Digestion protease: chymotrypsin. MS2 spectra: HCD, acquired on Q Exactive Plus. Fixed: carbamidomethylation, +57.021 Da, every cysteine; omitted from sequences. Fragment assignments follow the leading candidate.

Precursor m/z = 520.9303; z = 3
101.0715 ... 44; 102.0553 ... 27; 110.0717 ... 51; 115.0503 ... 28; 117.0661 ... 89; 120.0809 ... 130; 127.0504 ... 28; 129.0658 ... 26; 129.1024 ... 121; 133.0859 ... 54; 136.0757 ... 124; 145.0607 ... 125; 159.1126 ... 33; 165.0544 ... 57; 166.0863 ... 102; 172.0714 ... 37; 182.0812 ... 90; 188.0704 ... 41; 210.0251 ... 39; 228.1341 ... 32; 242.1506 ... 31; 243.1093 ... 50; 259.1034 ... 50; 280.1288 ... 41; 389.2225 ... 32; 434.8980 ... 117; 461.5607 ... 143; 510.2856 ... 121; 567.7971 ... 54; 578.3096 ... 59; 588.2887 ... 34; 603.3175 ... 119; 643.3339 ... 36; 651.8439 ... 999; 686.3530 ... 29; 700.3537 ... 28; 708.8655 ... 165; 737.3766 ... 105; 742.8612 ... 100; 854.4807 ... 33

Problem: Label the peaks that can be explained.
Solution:
166.0863  y1+ +F
389.2225  y6++
510.2856  y8++ +LE
567.7971  y9++ +D
603.3175  y10++ +A
651.8439  y11++ +P
434.8980  y11+++
708.8655  y12++ +N
737.3766  y13++ +G
145.0607  b2+ +SG
259.1034  b3+ +N
643.3339  y11-NH3++
700.3537  y12-NH3++
127.0504  b2-H2O+
117.0661  a2+
172.0714  int GN
102.0553  immonium E
120.0809  immonium F

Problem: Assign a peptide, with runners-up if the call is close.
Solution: SGNPADLERREAVF
Reliability: 99%